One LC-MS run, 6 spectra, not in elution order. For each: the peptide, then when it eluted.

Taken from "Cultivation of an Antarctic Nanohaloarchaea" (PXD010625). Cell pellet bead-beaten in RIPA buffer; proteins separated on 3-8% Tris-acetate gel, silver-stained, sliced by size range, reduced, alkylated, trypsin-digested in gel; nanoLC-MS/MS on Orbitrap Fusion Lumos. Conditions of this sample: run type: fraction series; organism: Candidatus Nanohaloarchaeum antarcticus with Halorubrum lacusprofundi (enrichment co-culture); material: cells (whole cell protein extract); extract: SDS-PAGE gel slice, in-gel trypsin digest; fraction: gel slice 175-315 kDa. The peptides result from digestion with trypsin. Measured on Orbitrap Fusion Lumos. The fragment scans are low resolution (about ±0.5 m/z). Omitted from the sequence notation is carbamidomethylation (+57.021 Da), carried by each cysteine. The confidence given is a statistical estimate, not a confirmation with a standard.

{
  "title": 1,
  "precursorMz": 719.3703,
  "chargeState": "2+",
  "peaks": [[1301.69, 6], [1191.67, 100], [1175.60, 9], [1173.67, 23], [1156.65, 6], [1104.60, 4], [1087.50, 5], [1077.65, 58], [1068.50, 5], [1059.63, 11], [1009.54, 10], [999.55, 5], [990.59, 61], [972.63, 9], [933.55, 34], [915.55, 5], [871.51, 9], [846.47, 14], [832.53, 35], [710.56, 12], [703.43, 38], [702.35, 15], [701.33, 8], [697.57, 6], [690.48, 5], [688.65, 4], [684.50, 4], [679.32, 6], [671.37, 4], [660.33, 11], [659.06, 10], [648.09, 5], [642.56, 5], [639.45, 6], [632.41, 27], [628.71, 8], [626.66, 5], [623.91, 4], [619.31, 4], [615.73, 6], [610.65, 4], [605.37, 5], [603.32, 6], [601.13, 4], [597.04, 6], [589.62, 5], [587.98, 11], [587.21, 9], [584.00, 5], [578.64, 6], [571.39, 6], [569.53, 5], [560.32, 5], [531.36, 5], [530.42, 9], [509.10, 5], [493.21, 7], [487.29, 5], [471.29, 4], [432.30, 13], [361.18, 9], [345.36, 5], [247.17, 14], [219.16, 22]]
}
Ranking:
#1 FVNSGTEATVSAVR (0.99)
Peaks accounted for: 219.16 a2 | 247.17 b2 | 345.36 y3 | 361.18 b3 | 432.30 y4 | 487.29 b5-H2O | 530.42 y11-H2O 2+ | 531.36 y5 | 632.41 y6 | 703.43 y7 | 710.56 precursor-H2O 2+ | 832.53 y8 | 915.55 y9-H2O | 933.55 y9 | 972.63 y10-H2O | 990.59 y10 | 1059.63 y11-H2O | 1077.65 y11 | 1173.67 y12-H2O | 1191.67 y12
tR = 26.6 min

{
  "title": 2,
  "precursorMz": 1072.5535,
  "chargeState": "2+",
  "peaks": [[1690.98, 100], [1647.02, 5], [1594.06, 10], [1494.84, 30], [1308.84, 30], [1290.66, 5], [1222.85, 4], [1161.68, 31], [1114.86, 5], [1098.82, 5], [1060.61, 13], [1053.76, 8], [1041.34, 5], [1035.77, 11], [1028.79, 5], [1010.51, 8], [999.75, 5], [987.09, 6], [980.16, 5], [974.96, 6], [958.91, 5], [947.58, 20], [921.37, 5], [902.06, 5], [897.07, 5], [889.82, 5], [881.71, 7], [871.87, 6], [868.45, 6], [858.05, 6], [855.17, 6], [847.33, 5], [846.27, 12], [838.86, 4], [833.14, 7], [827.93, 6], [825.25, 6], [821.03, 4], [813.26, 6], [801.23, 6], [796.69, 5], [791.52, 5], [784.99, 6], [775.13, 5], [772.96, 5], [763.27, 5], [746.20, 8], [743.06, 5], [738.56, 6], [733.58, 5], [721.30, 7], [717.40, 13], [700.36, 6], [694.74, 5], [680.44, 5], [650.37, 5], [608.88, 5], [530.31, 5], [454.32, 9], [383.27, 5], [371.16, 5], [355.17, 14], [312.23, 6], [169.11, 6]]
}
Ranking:
#1 AADPVPVWFTLTEGALTEAR (0.99)
Peaks accounted for: 355.17 b4 | 454.32 b5 | 650.37 b7 | 700.36 y7-NH3 | 717.40 y7 | 846.27 y15 2+ | 947.58 y9 | 1060.61 y10 | 1161.68 y11 | 1290.66 y12-H2O | 1308.84 y12 | 1494.84 y13 | 1594.06 y14 | 1690.98 y15
tR = 44.5 min

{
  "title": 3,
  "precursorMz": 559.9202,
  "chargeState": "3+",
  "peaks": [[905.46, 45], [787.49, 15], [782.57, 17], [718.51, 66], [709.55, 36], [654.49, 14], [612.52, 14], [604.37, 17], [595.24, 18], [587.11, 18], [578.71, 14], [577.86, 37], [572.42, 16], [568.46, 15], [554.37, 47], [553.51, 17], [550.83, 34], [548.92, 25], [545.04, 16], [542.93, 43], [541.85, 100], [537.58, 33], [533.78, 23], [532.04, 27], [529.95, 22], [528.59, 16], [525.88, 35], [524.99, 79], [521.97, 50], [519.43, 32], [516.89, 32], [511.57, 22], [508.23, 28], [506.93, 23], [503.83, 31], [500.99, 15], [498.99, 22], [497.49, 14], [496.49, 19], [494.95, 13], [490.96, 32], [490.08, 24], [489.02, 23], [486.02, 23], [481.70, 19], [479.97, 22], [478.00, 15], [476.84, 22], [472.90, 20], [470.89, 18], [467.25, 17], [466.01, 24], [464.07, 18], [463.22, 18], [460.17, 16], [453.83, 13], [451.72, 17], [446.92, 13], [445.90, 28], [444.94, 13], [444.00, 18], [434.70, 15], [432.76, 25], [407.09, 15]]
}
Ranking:
#1 NKEYTHGEDNSEVR (0.99)
Peaks accounted for: 490.08 y4 | 521.97 y9 2+ | 537.58 b9 2+ | 572.42 y10 2+ | 604.37 y5 | 718.51 y12 2+ | 782.57 y13 2+ | 905.46 y8
tR = 19.1 min

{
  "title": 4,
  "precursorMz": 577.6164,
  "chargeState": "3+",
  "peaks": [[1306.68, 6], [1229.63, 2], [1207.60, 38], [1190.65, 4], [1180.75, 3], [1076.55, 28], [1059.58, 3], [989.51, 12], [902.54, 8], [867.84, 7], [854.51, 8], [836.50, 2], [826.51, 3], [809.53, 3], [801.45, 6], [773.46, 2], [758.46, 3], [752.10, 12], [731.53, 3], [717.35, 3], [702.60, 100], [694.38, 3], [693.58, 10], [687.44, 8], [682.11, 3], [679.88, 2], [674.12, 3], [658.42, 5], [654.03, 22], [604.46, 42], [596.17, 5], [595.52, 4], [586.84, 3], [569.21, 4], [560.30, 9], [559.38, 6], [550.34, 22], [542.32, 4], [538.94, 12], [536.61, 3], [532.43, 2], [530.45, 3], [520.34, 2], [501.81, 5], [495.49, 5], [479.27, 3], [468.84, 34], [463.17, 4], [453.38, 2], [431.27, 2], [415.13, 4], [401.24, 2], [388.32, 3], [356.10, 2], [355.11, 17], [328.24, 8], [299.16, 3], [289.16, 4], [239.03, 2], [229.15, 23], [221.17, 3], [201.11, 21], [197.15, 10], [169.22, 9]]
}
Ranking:
#1 DIVPVMSSTNHPFMR (0.99)
Peaks accounted for: 201.11 a2 | 229.15 b2 | 289.16 y2-NH3 | 328.24 b3 | 401.24 y6 2+ | 453.38 y3 | 468.84 y12 3+ | 495.49 y8 2+ | 538.94 y9 2+ | 550.34 y4 | 604.46 y10 2+ | 654.03 y11 2+ | 687.44 y5 | 693.58 y12-H2O 2+ | 702.60 y12 2+ | 752.10 y13 2+ | 801.45 y6 | 902.54 y7 | 989.51 y8 | 1076.55 y9 | 1207.60 y10 | 1306.68 y11
tR = 32.9 min

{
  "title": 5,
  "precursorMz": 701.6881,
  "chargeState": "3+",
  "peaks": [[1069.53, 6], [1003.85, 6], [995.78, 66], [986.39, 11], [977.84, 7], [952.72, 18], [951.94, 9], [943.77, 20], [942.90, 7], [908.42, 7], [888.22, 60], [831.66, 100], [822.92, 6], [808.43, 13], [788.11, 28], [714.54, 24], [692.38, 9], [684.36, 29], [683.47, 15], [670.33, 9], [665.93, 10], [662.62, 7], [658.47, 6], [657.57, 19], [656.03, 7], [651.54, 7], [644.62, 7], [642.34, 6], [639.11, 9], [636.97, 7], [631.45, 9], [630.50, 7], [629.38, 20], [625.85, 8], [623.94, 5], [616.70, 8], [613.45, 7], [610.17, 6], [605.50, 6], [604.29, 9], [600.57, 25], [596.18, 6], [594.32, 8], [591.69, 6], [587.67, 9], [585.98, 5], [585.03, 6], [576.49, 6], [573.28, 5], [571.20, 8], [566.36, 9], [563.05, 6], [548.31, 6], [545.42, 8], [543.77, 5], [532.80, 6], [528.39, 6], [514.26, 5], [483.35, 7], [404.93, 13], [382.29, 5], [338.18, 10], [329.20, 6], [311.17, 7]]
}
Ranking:
#1 ISQLSFLDLYDQGREYR (0.99)
Peaks accounted for: 311.17 b3-H2O | 329.20 b3 | 338.18 y2 | 404.93 y6 2+ | 543.77 y8 2+ | 600.57 y9 2+ | 714.54 y11 2+ | 788.11 y12 2+ | 808.43 y6 | 831.66 y13 2+ | 888.22 y14 2+ | 951.94 y15 2+ | 995.78 y16 2+
tR = 37.0 min

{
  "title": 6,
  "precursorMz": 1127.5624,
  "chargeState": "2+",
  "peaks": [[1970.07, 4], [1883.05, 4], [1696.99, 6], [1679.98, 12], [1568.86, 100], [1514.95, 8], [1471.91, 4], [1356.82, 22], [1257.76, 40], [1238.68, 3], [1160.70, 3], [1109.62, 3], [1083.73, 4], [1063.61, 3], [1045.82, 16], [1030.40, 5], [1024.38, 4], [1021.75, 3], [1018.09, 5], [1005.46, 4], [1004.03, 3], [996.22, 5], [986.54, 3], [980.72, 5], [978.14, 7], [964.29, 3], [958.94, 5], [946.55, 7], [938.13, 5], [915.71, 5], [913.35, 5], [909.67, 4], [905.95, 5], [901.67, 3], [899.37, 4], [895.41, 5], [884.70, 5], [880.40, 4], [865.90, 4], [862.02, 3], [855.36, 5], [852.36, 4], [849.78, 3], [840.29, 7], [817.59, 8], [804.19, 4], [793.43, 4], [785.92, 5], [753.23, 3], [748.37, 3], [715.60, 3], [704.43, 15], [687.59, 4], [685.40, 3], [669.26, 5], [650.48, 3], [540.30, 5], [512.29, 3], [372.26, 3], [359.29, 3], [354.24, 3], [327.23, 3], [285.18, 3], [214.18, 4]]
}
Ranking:
#1 NVASWQPDVPDVELPFTPSR (0.99)
Peaks accounted for: 214.18 b2 | 285.18 b3 | 354.24 b4-H2O | 359.29 y3 | 372.26 b4 | 540.30 b5-H2O | 669.26 b6-NH3 | 704.43 y6 | 817.59 y7 | 880.40 b8-H2O | 946.55 y8 | 1045.82 y9 | 1160.70 y10 | 1257.76 y11 | 1356.82 y12 | 1471.91 y13 | 1568.86 y14 | 1679.98 y15-NH3 | 1696.99 y15 | 1883.05 y16 | 1970.07 y17
tR = 39.4 min